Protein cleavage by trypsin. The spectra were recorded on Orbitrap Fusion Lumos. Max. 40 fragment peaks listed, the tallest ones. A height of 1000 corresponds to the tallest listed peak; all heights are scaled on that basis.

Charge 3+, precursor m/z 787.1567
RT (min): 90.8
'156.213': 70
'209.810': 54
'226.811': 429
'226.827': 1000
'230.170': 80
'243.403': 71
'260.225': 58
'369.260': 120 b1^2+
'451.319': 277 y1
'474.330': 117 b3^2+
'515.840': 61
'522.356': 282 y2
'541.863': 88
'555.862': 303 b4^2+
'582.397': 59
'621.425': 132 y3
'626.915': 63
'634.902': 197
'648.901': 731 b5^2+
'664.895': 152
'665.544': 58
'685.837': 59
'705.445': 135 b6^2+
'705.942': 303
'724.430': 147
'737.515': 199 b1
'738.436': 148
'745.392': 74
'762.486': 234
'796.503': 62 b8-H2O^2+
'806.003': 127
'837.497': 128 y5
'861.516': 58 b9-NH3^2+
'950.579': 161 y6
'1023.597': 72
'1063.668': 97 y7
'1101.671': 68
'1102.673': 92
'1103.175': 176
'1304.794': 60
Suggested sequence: (+304.21)-K(+304.21)PIYWILSEVAK(+304.21) (99%)
Modifications: a TMTpro tag on the N-terminus, a TMTpro tag on K1 and a TMTpro tag on K12; Chemical formula: C95[13C]21H186N18[15N]6O26; Theoretical neutral mass: 2358.4497 Da; Precursor error: -0.6 ppm; Explained intensity: 41%; Precursor neutral mass: 2358.448 Da; Residues whose order the peaks leave open: P2-I3, S8-E9